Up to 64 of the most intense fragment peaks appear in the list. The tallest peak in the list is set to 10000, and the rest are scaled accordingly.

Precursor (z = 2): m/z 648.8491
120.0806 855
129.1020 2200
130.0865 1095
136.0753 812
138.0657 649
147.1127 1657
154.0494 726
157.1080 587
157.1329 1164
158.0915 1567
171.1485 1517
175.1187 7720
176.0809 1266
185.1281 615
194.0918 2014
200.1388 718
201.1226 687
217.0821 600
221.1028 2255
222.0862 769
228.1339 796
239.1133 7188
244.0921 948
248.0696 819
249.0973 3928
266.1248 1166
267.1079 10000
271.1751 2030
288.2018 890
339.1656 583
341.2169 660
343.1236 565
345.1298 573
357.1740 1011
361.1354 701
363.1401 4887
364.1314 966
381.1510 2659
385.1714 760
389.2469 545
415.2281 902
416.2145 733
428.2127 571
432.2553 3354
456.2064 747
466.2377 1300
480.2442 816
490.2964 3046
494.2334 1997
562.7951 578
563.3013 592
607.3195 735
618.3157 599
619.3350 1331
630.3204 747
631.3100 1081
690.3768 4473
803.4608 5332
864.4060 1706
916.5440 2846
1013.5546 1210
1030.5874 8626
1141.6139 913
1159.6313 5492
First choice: HENLLAETTIR (confident)
Modifications: none; Precursor error: +0.2 ppm; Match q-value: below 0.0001; Taxon: Proteus mirabilis
Explained peaks: 175.1187: y1 | 288.2018: y2 | 389.2469: y3 | 490.2964: y4 | 619.3350: y5 | 690.3768: y6 | 803.4608: y7 | 916.5440: y8 | 1030.5874: y9 | 1159.6313: y10 | 267.1079: b2 | 381.1510: b3 | 494.2334: b4 | 607.3195: b5 | 157.1080: y1-H2O | 158.0915: y1-NH3 | 271.1751: y2-NH3 | 1013.5546: y9-NH3 | 1141.6139: y10-H2O | 249.0973: b2-H2O | 363.1401: b3-H2O | 239.1133: a2 | 466.2377: a4 | 157.1329: int. LA-CO | 185.1281: int. LA | 200.1388: int. NL-CO | 228.1339: int. NL | 244.0921: int. EN | 339.1656: int. ENL-H2O | 341.2169: int. NLL | 357.1740: int. ENL

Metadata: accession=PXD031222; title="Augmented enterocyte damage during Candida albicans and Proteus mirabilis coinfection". Species in the dataset: Candida albicans and Proteus mirabilis HI4320. Recorded for this sample: strain: HI4320; medium: KBM cell culture medium; treatment: none (unconditioned medium); time: 5 h. Proteins were proteolysed with trypsin. The mass spectrometer was Q Exactive HF.